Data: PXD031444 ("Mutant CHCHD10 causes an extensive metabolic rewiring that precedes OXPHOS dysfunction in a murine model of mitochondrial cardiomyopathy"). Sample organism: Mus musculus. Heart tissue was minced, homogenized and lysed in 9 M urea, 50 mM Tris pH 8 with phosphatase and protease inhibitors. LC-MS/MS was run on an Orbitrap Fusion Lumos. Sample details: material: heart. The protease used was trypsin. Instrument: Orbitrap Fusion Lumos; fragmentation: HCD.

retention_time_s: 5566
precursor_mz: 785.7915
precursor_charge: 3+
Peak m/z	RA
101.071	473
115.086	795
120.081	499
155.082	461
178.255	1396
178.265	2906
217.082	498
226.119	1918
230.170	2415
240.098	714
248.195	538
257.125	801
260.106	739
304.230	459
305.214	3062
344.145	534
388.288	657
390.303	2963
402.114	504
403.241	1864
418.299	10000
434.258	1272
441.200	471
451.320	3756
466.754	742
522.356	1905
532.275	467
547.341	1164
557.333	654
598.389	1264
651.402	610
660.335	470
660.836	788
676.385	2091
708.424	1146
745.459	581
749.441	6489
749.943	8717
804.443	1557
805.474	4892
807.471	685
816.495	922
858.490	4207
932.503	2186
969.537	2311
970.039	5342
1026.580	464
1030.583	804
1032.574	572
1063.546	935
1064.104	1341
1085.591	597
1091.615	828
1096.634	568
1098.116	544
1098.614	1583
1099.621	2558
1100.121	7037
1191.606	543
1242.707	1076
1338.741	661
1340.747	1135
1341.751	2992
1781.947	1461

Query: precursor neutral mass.
The value is 2354.353 Da, the product of (m/z − 1.00728) and 3.

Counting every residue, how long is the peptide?
15 residues in total.

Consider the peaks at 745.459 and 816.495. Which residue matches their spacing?
A difference of 71.036 is observed; it matches alanine (A), residue mass 71.037.

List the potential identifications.
(tmtpro)-LPVEDVRPLSEAFFK(tmtpro) [secure, 99%]

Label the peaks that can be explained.
ion	m/z
immonium F	120.08
tag ion	305.21
internal VED	344.15
a1+	390.30
b1+	418.30
internal PVED	441.20
y1+	451.32
b7++	557.33
y2+	598.39
y3+	745.46
y10++	749.44
y10++ isotope	749.94
y4+	816.50
b5+	858.49
y14++	969.54
y6+	1032.57
b7-NH3+	1096.63
y8+	1242.71

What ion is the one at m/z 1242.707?
m/z 1242.707 is assigned as y8+, that is, the last 8 residues (PLSEAFFK), charge 1+.

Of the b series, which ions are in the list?
b1, b5 and b7.

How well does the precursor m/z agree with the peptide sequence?
The deviation from the calculated m/z of 785.7904 is +1.3 ppm.